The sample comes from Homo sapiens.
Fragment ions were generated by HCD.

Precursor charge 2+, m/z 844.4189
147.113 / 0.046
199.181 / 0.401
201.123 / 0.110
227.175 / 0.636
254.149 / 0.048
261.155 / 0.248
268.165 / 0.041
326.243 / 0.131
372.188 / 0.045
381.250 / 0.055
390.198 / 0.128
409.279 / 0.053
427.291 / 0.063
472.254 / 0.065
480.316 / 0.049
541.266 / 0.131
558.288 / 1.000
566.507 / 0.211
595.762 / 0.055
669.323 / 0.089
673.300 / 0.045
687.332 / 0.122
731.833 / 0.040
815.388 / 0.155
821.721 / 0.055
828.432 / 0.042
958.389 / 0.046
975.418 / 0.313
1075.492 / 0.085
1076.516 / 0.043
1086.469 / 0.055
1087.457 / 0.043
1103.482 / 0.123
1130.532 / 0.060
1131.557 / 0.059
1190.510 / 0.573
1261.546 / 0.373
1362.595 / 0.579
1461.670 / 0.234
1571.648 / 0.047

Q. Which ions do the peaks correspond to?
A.
m/z 147.113: y1
m/z 199.181: a2
m/z 201.123: int. VT
m/z 227.175: b2
m/z 261.155: y2
m/z 326.243: b3
m/z 372.188: y3-18
m/z 390.198: y3
m/z 409.279: b4-18
m/z 427.291: b4
m/z 480.316: b5-18
m/z 541.266: y5-17
m/z 558.288: y5
m/z 595.762: y10(2+)
m/z 669.323: y6-18
m/z 687.332: y6
m/z 815.388: y7
m/z 958.389: y8-17
m/z 975.418: y8
m/z 1103.482: y9
m/z 1190.510: y10
m/z 1261.546: y11
m/z 1362.595: y12
m/z 1461.670: y13

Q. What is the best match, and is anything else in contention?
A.
1. LLVTASQC[+57.0215]QQ[+0.9840]PAENK 98%

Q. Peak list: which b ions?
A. b2, b3 and b4.

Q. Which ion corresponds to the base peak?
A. m/z 558.288 is identified as y5, representing the last 5 residues (PAENK), charge 1+.